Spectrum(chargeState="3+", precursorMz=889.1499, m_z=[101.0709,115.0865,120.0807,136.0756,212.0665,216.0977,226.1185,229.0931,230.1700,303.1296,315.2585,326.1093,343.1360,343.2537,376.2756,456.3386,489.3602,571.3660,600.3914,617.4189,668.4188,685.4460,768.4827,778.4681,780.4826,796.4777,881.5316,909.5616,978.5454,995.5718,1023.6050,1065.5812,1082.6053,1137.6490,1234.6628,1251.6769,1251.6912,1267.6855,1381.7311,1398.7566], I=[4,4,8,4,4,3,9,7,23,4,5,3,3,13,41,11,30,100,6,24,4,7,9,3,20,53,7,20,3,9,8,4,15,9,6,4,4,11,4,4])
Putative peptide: (tmt)-ILDPQINNNFGQSNTYQLK(tmt) [confident, 99%]
Calculated mass: 2664.4277 Da; Precursor error: +0.1 ppm; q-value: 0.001; Protein match: Transmembrane protease serine 11A (TMPRSS11A, Q6ZMR5); Precursor neutral mass: 2664.428 Da; Residues the ladder does not order: G11-Q12
Peak annotations: 101.0709: imm Q, 120.0807: imm F, 136.0756: imm Y, 216.0977: int(QS), 226.1185: int(PQ), 229.0931: int(NN), 230.1700: whole tag, 303.1296: int(SNT), 315.2585: a1+, 343.1360: int(NNN), 343.2537: b1+, 376.2756: y1+, 456.3386: b2+, 489.3602: y2+, 571.3660: b3+, 600.3914: y3-NH3+, 617.4189: y3+, 668.4188: b4+, 768.4827: a5+, 778.4681: b5-H2O+, 780.4826: y4+, 796.4777: b5+, 881.5316: y5+, 909.5616: b6+, 978.5454: y6-NH3+, 995.5718: y6+, 1023.6050: b7+, 1065.5812: y7-NH3+, 1082.6053: y7+, 1137.6490: b8+, 1234.6628: b9-NH3+, 1251.6912: b9+, 1267.6855: y9+, 1381.7311: b10-NH3+, 1398.7566: b10+

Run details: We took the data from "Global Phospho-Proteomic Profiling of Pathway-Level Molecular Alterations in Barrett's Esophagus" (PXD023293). The biological material was derived from Homo sapiens. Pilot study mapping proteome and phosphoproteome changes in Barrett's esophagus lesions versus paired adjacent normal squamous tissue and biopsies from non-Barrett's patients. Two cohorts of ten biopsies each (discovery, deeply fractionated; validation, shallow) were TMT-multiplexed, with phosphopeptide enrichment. Sample conditions: material: esophageal biopsy; multiplexed: Barrett's esophagus, paired adjacent normal and non-Barrett's control biopsies. Digest: trypsin. The measurements were made on Q Exactive HF-X. Peaks come from MaxQuant's processed lists, in which most multiply charged fragments are given as 1+.